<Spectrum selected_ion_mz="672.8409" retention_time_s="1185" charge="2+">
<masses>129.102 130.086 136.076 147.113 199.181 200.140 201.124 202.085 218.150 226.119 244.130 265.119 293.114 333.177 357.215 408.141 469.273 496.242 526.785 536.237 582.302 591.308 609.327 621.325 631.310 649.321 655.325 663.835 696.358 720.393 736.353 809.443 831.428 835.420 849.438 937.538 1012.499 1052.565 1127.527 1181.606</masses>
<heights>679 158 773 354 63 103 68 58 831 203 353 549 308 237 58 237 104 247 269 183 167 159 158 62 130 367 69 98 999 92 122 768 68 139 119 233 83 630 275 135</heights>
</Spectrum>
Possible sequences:
  YEDKISLYDAK [firm]
Modified residues: none | Calculated mass: 1343.6609 Da | Precursor mass error: +4.7 ppm | Bonds covered: 10 of 10 | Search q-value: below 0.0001 | Protein: Methyl-coenzyme M reductase subunit beta (mcrB, Q6LWZ9) | Residues: 4-14 | Protein's organism: Methanococcus maripaludis | Precursor neutral mass: 1343.667 Da
Fragment assignments:
696.36  y6+
218.15  y2+
136.08  imm Y
809.44  y7+
129.10  y1-H2O+
1052.57  y9+
265.12  a2+
649.32  b5+
147.11  y1+
244.13  internal-DK
293.11  b2+
1127.53  b9+
526.79  y9++
496.24  y4+
333.18  y3+
408.14  b3+
937.54  y8+
536.24  b4+
582.30  y10-H2O++
591.31  y10++
130.09  y1-NH3+
609.33  y5+
1181.61  y10+
631.31  b5-H2O+
736.35  b6+
849.44  b7+
469.27  y8++
200.14  y2-H2O+
663.84  prec-H2O++
1012.50  b8+
201.12  y2-NH3+
831.43  b7-H2O+
621.33  a5+
357.22  internal-DKI

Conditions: Species in the dataset: Nitratidesulfovibrio vulgaris str. Hildenborough and Methanococcus maripaludis S2. The sample: treatment: monoculture; material: whole cells; medium: CCMA medium, anaerobic, 37 °C; time: stationary phase. Protein cleavage by trypsin. Instrument: Orbitrap Exploris 480 (fragmentation by HCD).